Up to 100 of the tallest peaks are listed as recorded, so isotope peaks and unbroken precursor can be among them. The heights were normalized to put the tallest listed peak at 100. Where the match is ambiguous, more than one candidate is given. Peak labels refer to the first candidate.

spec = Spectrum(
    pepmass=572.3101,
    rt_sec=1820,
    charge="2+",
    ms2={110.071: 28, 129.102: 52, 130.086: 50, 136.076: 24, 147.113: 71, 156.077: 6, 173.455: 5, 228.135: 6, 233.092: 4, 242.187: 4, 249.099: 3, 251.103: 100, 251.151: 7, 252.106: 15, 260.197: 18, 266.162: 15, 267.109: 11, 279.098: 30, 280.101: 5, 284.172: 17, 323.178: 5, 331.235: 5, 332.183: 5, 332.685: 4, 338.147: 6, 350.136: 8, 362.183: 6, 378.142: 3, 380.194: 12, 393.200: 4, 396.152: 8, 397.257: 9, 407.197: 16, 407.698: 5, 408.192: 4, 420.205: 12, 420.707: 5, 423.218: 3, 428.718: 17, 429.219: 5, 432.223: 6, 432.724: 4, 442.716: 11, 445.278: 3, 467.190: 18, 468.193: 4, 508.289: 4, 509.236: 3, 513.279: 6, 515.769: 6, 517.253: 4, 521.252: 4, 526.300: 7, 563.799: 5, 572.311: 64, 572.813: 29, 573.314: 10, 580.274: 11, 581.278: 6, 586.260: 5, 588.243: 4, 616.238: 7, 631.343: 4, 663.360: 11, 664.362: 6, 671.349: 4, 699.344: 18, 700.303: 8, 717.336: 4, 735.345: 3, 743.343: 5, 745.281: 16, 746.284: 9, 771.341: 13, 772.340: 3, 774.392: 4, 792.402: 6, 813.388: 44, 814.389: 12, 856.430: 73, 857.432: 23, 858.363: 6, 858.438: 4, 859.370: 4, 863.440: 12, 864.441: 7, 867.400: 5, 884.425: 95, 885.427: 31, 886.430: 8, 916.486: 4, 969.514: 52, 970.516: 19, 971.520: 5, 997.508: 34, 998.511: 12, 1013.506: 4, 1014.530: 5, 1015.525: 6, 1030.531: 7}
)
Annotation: 884.425 b8, 856.430 a8, 147.113 y1, 572.311 p²⁺, 129.102 y1-H2O, 969.514 a9, 130.086 y1-NH3, 813.388 b7, 997.508 b9, 885.427 b8 isotope, 572.813 p²⁺ isotope, 857.432 a8 isotope, 970.516 a9 isotope, 260.197 y2, 699.344 b6, 407.197 b7²⁺, 998.511 b9 isotope, 814.389 b7 isotope, 442.716 b8²⁺, 573.314 p²⁺ 2nd isotope, 886.430 b8 2nd isotope, 1030.531 y9, 515.769 y9²⁺, 228.135 b2, 513.279 b4, 563.799 p-NH3²⁺, 407.698 b7²⁺ isotope, 867.400 b8-NH3, 971.520 a9 2nd isotope, 331.235 y3, 858.438 a8 2nd isotope, 1013.506 y9-NH3, 671.349 a6, 916.486 y8, 631.343 y6, 242.187 y2-H2O, 445.278 y4
Match: INERGENALK - very high, 99%
Molecular formula: C47H82N16O17
Mass error: +1.1 ppm
Share of listed intensity explained: 58%
Bond coverage: 7 of 9
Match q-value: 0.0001
Protein's organism: Fusobacterium nucleatum
Order taken from the database: E3-R4, G5-E6

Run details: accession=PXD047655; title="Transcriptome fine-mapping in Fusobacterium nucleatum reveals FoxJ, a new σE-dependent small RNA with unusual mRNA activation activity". The sample was taken from Fusobacterium nucleatum subsp. nucleatum ATCC 23726. Sample conditions: strain: ATCC 23726; material: cells; genome: NZ_CP028109.1. Proteins were subjected to digestion with trypsin. These are HCD spectra acquired on Orbitrap Fusion.